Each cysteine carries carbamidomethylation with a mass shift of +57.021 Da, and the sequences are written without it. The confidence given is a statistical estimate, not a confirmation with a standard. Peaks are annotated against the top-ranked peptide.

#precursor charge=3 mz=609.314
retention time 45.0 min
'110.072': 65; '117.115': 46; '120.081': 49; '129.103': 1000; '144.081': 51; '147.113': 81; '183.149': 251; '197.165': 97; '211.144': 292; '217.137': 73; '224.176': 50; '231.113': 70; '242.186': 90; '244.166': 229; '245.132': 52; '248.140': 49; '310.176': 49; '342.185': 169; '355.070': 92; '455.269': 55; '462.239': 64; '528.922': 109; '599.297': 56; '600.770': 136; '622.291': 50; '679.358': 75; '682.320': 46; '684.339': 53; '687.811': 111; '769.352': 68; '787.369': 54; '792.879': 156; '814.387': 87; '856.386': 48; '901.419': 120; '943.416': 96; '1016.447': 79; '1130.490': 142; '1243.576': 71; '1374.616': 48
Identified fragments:
mz,ion
147.11,y1
244.17,y2
462.24,y4
599.30,y5
814.39,y8
901.42,y9
1016.45,y10
1130.49,y11
1243.58,y12
622.29,y12^2
1374.62,y13
687.81,y13^2
792.88,y15^2
528.92,y15^3
242.19,b2
129.10,y1-18
224.18,b2-18
342.19,int. PLM
455.27,int. IPLM
684.34,int. PLMLND
110.07,imm(H)
Rank 1: KIPLMLNDSGSAHSMPK
Match confidence: almost certain
Molecular formula: C78H132N22O24S2; Calculated mass: 1824.9226 Da; Cleavages seen: 11 of 16; Protein match: Heat shock factor protein 1 (HSF1, Q00613); Observed mass: 1824.920 Da; Order taken from the database: K1-I2, P3-L4, G10-A12, S14-M15

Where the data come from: Sample origin: Homo sapiens. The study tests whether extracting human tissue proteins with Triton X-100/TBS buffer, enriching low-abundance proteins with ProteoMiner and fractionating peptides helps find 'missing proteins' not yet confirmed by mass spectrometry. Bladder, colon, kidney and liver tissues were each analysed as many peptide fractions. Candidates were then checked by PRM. Experimental condition: material: kidney tissue; method: LC-MS/MS, Q Exactive HF. The enzyme used for digestion was trypsin. Fragmentation type: HCD.